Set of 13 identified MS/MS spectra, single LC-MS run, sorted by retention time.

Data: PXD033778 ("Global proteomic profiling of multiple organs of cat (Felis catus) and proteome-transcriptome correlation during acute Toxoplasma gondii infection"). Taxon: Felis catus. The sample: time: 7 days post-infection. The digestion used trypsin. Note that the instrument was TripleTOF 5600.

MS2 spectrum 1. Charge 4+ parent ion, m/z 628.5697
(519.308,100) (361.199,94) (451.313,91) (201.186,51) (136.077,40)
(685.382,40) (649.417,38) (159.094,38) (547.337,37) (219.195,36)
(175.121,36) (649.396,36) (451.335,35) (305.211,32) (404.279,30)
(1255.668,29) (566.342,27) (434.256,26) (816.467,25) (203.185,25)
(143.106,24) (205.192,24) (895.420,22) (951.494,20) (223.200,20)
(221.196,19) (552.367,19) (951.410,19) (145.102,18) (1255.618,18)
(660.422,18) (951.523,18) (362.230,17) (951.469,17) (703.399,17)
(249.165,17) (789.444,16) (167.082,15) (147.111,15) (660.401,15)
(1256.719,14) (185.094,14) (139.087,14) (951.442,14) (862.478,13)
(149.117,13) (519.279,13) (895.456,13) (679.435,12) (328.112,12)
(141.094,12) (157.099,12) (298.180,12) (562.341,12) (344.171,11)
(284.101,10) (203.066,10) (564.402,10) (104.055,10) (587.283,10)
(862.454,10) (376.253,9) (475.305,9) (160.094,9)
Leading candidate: [+304.2054]-VDPSLMEDSDDGPSLPTK[+304.2054], probability 0.90
Calculated monoisotopic mass: 2510.2672 Da; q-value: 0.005; Protein match: Protein RER1 (RER1, A0ABI7Z683); Protein positions: 328-345
Peak identities: 519.308: b2 | 451.313: y1 | 685.382: b4-H2O | 649.417: y3 | 305.211: whole tag | 404.279: b1 | 816.467: b5 | 552.367: y2 | 703.399: b4 | 104.055: Imm-M

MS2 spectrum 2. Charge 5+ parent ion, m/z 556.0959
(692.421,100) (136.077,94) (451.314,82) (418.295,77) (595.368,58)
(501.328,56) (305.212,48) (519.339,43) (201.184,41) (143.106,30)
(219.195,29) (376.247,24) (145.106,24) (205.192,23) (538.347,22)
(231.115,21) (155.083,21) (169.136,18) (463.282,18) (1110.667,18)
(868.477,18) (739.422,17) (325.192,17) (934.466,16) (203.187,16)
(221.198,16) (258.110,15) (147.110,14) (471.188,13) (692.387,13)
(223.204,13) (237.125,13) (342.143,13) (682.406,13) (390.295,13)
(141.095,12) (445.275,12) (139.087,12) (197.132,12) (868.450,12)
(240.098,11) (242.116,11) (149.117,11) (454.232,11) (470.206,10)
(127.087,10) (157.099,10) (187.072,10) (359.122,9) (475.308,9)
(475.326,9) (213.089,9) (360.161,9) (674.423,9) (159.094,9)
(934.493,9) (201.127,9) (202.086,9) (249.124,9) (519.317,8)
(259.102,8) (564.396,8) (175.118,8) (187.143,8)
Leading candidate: [+304.2054]-ITYGETGGNSPVQEFTVPGSK[+304.2054], probability 0.90
Calculated monoisotopic mass: 2775.4540 Da; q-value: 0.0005; Protein match: Fibronectin (FN1, A0ABI7ZUC0); Protein positions: 1571-1591
Peak identities: 692.421: y4 | 136.077: Imm-Y | 451.314: y1 | 418.295: b1 | 595.368: y3 | 501.328: b2-H2O | 305.212: whole tag | 519.339: b2 | 538.347: y2 | 868.477: b5 | 739.422: b4 | 682.406: b3 | 390.295: a1 | 187.072: internal GE | 249.124: internal FT | 259.102: internal GNS

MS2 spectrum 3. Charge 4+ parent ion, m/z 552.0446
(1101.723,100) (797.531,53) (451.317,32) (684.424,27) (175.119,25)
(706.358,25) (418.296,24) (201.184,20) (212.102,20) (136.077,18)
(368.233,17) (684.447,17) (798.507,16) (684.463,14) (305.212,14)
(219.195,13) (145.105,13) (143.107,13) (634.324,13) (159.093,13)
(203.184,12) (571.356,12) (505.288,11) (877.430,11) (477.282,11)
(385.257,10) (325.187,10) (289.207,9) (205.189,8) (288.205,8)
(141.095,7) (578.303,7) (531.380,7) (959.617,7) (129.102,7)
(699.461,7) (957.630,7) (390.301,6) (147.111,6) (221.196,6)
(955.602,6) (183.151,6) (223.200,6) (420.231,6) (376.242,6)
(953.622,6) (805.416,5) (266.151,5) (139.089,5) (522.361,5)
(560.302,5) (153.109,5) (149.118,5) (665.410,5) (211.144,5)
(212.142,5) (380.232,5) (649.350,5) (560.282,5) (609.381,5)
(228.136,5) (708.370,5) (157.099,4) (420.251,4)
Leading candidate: [+304.2054]-AEEWGVQYVETSAK[+304.2054], probability 0.90
Calculated monoisotopic mass: 2204.1575 Da; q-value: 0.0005; Protein match: Small monomeric GTPase (RALB, A0ABI7WS07); Protein positions: 147-160
Peak identities: 451.317: y1 | 136.077: Imm-Y | 305.212: whole tag | 634.324: b3 | 159.093: Imm-W | 505.288: b2 | 877.430: b5 | 376.242: b1 | 522.361: y2 | 609.381: y3

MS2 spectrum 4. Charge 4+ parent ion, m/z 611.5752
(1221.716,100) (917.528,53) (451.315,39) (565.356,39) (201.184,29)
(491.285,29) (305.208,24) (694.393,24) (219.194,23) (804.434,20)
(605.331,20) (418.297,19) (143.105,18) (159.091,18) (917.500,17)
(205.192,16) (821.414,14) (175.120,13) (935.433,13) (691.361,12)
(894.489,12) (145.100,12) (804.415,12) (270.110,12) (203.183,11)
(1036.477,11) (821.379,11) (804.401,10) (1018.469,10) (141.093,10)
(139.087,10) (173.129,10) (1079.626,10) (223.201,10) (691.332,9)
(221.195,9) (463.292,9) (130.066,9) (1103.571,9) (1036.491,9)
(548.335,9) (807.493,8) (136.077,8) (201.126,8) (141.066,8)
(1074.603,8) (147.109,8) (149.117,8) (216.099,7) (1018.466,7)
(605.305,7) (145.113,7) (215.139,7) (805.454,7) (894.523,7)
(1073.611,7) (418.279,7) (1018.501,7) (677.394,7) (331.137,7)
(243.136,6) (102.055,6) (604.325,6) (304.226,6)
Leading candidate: [+304.2054]-WNTDNTLGTEISLENK[+304.2054], probability 0.99
Calculated monoisotopic mass: 2442.2852 Da; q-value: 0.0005; Protein match: Non-selective voltage-gated ion channel VDAC3 (VDAC3, A0ABI7ZET3); Protein positions: 75-90
Peak identities: 451.315: y1 | 565.356: y2 | 491.285: b1 | 305.208: whole tag | 694.393: y3 | 605.331: b2 | 159.091: Imm-W | 821.414: b4 | 935.433: b5 | 463.292: a1 | 1036.491: b6 | 548.335: y2-NH3 | 807.493: y4 | 894.523: y5 | 1018.501: b6-H2O | 102.055: Imm-E

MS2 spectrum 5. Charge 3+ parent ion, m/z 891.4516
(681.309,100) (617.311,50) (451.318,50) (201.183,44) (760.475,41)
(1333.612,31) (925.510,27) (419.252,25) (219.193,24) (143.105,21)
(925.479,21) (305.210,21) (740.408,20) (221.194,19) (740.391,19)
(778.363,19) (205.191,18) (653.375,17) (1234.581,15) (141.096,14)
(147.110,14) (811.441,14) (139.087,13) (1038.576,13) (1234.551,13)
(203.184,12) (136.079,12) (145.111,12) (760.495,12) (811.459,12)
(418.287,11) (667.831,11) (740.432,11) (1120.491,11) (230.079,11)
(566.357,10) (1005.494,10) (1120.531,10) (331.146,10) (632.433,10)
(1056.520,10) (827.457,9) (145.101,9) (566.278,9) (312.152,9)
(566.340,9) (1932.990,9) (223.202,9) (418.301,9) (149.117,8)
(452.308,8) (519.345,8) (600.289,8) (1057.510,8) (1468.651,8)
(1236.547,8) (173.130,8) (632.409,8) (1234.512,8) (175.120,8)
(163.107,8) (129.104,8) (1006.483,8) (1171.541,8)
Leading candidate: [+304.2054]-NM[+15.9949]DPLNDNVTSLLNASSDK[+304.2054], probability 0.99
Calculated monoisotopic mass: 2671.3584 Da; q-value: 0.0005; Protein match: Myosin heavy chain 11 (MYH11, A0ABI7XLU1); Protein positions: 602-620
Peak identities: 681.309: b3 | 451.318: y1 | 1333.612: b9 | 419.252: b1 | 925.479: y6 | 305.210: whole tag | 740.408: y4 | 778.363: b4 | 653.375: y3 | 1234.581: b8 | 811.441: y5 | 1038.576: y7 | 1005.494: b6 | 1120.531: b7 | 1056.520: b7-CH4SO | 827.457: b5-CH4SO | 566.340: y2 | 1932.990: b15

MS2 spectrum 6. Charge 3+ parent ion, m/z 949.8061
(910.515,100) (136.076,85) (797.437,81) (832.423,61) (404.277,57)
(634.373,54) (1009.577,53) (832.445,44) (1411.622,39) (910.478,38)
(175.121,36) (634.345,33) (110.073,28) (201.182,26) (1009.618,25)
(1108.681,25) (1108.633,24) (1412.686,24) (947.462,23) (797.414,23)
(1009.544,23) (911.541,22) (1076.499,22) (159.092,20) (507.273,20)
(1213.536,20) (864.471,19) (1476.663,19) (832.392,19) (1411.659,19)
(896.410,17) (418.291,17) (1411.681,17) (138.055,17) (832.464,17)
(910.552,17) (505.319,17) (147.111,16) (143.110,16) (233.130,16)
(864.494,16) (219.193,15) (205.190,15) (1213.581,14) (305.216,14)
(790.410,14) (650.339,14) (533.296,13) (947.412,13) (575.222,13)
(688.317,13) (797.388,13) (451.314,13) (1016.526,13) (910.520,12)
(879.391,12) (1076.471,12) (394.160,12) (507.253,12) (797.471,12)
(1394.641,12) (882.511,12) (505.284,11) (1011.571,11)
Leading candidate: [+304.2054]-VTEYLVVYTPTHEDGLEM[+15.9949]QFR, probability 0.90
Calculated monoisotopic mass: 2846.4104 Da; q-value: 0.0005; Protein match: Tenascin C (TNC, A0ABI7X4E5); Protein positions: 649-669
Peak identities: 136.076: Imm-Y | 797.437: b4 | 404.277: b1 | 634.373: b3 | 1009.577: b6 | 175.121: y1 | 110.073: Imm-H | 947.462: y8-CH4SO | 1076.499: y9-CH4SO | 1411.659: y12-CH4SO | 505.319: b2 | 1213.581: y20-H2O^2 | 305.216: whole tag | 910.520: b5 | 879.391: y7-NH3 | 394.160: internal TEY

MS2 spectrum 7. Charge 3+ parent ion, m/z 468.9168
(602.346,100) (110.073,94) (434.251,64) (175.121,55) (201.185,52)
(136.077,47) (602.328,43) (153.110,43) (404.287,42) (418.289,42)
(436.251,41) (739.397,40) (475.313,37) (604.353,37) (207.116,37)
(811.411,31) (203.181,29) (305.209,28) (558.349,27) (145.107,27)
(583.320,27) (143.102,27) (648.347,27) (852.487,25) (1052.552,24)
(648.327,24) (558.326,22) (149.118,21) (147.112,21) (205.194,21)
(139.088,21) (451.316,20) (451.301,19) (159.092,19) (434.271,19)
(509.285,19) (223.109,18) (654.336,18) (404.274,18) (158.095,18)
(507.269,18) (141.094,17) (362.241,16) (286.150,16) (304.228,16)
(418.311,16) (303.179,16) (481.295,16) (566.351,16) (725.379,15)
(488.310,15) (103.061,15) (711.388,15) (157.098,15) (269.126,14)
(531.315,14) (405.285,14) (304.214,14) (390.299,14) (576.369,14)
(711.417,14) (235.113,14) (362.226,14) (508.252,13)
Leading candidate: [+304.2054]-MFPAFGFGAR, probability 0.90
Calculated monoisotopic mass: 1403.7327 Da; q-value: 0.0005; Protein match: C2 domain-containing protein (CPNE4, A0ABI7ZRB8); Protein positions: 375-384
Peak identities: 175.121: y1 | 436.251: b1 | 583.320: b2 | 654.336: y6 | 158.095: y1-NH3 | 507.269: y5 | 286.150: y3-NH3 | 303.179: y3 | 725.379: y7

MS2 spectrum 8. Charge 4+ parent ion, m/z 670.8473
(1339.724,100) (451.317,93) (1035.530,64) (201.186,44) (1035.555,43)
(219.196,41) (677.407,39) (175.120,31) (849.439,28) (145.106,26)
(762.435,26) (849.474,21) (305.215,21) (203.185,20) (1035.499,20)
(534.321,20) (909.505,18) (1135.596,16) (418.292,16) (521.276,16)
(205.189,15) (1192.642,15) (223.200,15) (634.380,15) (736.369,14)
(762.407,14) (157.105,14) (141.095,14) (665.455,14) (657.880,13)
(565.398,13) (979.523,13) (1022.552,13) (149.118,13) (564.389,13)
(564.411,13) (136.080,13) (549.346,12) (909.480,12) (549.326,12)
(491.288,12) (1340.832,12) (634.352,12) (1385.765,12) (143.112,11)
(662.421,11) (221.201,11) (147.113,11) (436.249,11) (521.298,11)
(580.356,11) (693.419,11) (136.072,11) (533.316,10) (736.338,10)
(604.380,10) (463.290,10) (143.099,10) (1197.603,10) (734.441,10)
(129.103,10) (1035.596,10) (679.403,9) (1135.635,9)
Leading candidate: [+304.2054]-SEIQFLISDSQGFSC[+57.0215]PEK[+304.2054], probability 0.90
Calculated monoisotopic mass: 2679.3675 Da; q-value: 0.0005; Protein match: Cadherin domain-containing protein (DSG2, A0ABI7XP77); Protein positions: 762-779
Peak identities: 451.317: y1 | 677.407: y3 | 762.435: b4 | 305.215: whole tag | 909.505: b5 | 634.380: b3 | 580.356: y2 | 734.441: a4

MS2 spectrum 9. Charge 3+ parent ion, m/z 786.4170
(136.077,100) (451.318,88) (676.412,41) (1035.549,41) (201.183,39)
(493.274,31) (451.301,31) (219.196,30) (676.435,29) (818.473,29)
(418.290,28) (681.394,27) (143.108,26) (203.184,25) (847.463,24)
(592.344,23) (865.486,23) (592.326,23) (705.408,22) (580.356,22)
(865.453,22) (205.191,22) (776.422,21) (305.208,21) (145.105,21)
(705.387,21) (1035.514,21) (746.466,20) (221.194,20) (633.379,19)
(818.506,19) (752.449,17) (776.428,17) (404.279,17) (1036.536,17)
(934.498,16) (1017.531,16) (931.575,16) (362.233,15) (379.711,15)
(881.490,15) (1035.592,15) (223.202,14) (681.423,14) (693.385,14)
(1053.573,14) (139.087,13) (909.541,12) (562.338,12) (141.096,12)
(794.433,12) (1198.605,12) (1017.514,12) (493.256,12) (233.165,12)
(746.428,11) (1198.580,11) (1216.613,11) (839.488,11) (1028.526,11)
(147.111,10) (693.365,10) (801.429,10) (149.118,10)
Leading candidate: [+304.2054]-GMVTTASTYLFEATEK[+304.2054], probability 0.99
Calculated monoisotopic mass: 2356.2446 Da; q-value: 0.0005; Protein match: VWFA domain-containing protein (CLCA4, A0ABI7YR12); Protein positions: 53-68
Peak identities: 136.077: Imm-Y | 451.318: y1 | 1035.549: b8-H2O | 493.274: b2 | 847.463: b6-H2O | 592.344: b3 | 865.486: b6 | 580.356: y2 | 752.449: y4 | 776.428: b5-H2O | 934.498: b7-H2O | 362.233: b1 | 881.490: y5 | 693.385: b4 | 1053.573: b8 | 794.433: b5 | 1198.605: b9-H2O | 1216.613: b9

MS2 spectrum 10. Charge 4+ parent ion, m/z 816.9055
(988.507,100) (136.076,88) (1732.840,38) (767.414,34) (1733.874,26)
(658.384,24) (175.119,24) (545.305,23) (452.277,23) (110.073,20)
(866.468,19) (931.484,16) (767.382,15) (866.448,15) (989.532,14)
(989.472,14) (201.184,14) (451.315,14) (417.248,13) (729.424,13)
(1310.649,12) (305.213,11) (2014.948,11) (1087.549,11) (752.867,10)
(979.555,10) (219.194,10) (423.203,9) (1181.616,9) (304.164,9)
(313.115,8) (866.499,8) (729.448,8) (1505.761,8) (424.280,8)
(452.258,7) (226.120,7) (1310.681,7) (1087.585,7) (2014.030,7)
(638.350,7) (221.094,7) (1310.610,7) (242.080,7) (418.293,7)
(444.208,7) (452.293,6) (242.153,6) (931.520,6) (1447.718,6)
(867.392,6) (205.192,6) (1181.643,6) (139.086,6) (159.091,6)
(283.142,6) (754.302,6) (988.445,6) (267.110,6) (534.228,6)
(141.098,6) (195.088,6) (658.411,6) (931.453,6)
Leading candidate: [+304.2054]-FWEVISDEHGIDPAGGYVGDSALQLER, probability 0.99
Calculated monoisotopic mass: 3263.6042 Da; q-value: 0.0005; Protein match: Tubulin beta chain (TUBB6, A0ABI7W9I9); Protein positions: 20-46
Peak identities: 988.507: y9 | 136.076: Imm-Y | 1732.840: b12 | 767.414: b3 | 658.384: y5 | 175.119: y1 | 545.305: y4 | 452.277: b1 | 110.073: Imm-H | 866.468: b4 | 931.484: y8 | 417.248: y3 | 729.424: y6 | 1310.649: b8 | 305.213: whole tag | 2014.948: b16 | 752.867: b10^2 | 979.555: b5 | 1181.616: b7 | 304.164: y2 | 424.280: a1 | 226.120: internal PAG | 1087.585: y10 | 638.350: b2 | 1447.718: b9 | 159.091: Imm-W | 283.142: internal PAGG | 267.110: internal EH | 195.088: internal HG

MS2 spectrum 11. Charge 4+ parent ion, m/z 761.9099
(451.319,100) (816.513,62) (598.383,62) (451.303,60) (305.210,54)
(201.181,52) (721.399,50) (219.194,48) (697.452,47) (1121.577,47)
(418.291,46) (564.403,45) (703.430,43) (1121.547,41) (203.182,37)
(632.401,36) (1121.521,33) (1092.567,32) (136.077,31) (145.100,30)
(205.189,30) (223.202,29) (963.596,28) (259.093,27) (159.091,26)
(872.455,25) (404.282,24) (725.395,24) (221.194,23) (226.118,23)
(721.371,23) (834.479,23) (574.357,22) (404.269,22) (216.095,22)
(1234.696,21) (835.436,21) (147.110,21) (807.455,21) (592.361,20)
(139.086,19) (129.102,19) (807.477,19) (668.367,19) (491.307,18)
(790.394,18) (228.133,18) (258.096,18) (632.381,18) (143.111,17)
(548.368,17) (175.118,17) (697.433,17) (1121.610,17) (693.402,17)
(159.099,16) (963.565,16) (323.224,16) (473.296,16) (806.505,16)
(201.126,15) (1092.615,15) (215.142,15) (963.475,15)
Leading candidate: [+304.2054]-VLDALFPC[+57.0215]VQGGTTAIPGAFGC[+57.0215]GK[+304.2054], probability 0.90
Calculated monoisotopic mass: 3043.6085 Da; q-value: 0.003; Protein match: V-type proton ATPase catalytic subunit A (ATP6V1A, A0ABI7XGE4); Protein positions: 234-257
Peak identities: 451.319: y1 | 816.513: b5 | 703.430: b4 | 632.401: b3 | 963.596: b6 | 872.455: y5 | 404.282: b1 | 725.395: y4 | 226.118: internal PGA | 668.367: y3 | 491.307: y2-NH3

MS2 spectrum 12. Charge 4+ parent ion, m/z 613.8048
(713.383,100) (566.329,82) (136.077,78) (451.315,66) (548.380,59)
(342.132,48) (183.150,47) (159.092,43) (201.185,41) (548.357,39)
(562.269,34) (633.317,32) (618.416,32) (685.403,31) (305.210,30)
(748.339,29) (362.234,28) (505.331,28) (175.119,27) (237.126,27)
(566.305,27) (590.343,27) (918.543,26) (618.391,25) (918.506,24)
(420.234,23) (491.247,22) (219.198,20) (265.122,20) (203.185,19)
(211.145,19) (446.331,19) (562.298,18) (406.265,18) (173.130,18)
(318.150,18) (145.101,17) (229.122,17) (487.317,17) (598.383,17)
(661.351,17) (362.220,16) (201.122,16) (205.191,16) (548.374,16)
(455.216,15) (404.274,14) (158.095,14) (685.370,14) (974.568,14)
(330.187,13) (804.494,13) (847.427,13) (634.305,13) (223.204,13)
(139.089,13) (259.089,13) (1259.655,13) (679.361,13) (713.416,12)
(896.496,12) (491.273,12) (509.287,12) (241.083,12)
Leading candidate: [+304.2054]-GFGFVTYATVEEVDAAMNAR, probability 0.90
Calculated monoisotopic mass: 2451.2047 Da; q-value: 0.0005
Peak identities: 713.383: b4 | 566.329: b3 | 136.077: Imm-Y | 562.269: y5 | 633.317: y6 | 305.210: whole tag | 748.339: y7 | 362.234: b1 | 175.119: y1 | 491.247: y4 | 158.095: y1-NH3

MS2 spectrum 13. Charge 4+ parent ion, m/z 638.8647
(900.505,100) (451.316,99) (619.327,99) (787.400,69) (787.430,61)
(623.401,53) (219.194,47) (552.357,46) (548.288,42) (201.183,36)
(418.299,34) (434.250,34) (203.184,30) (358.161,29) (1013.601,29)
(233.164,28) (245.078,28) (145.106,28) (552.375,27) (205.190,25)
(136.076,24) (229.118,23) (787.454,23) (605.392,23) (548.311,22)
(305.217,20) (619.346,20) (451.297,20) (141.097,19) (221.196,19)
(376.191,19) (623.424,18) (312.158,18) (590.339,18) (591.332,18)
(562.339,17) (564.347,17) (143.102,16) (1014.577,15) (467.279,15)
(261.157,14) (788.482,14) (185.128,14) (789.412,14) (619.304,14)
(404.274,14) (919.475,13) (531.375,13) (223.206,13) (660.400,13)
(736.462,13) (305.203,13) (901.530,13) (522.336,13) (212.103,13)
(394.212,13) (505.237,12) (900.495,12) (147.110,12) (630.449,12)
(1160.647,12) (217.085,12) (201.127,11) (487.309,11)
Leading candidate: [+304.2054]-ENAPAIIFIDEIDAIATK[+304.2054], probability 0.99
Calculated monoisotopic mass: 2551.4359 Da; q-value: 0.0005; Protein match: AAA+ ATPase domain-containing protein (PSMC4, A0ABI8AID0); Protein positions: 288-305
Peak identities: 900.505: b6 | 451.316: y1 | 619.327: b3 | 787.430: b5 | 623.401: y3 | 552.357: y2 | 548.288: b2 | 434.250: b1 | 358.161: internal IDE | 1013.601: b7 | 605.392: y3-H2O | 591.332: a3 | 404.274: y5^2 | 1160.647: b8